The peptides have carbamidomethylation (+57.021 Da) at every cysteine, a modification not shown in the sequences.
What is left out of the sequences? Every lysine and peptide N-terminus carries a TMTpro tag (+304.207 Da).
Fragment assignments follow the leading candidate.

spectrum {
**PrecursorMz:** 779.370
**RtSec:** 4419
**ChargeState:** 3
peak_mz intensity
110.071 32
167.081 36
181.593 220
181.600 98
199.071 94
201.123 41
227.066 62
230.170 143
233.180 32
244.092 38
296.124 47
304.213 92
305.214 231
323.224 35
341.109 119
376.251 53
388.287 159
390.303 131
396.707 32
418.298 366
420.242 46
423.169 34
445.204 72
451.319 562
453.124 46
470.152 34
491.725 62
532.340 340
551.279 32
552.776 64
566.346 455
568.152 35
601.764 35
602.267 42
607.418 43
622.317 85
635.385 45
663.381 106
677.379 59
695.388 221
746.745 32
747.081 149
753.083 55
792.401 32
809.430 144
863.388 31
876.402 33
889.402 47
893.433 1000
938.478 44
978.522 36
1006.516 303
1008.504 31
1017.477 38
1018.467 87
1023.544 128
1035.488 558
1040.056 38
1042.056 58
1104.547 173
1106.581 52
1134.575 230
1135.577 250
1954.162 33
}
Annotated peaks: 451.319 (y1); 566.346 (y2); 695.388 (y3); 809.430 (y4); 938.478 (y5); 601.764 (y7 2+); 418.298 (b1); 532.340 (b2); 663.381 (b3); 893.433 (b5); 1006.516 (b6); 1134.575 (b7); 677.379 (y3-H2O); 792.401 (y4-NH3); 396.707 (y4-NH3 2+); 1104.547 (y7-H3PO4); 552.776 (y7-H3PO4 2+); 876.402 (b5-NH3); 390.303 (a1); 635.385 (a3); 978.522 (a6); 1106.581 (a7); 244.092 (EN internal); 305.214 (whole tag); 602.267 (y7 2+ isotope); 1135.577 (b7 isotope)
Best candidate: INMDDLQPS(ph)ENEDK
Match probability: 0.99
Close rivals: none found
PTMs: phosphorylation on S9 | Protein: Voltage-dependent L-type calcium channel subunit alpha-1C (Cacna1c, Q01815) | Location: 821-834

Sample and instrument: The sample analysed here came from Mus musculus. Conditions of this sample: strain: Collaborative Cross strains (mixed in multiplex); material: heart; treatment: fasted 6 hours; extract: Fe-NTA phosphopeptide enrichment; multiplexed samples: male and female mice of 58 Collaborative Cross strains plus pooled reference. Protein digestion was performed with trypsin. Fragmentation: HCD.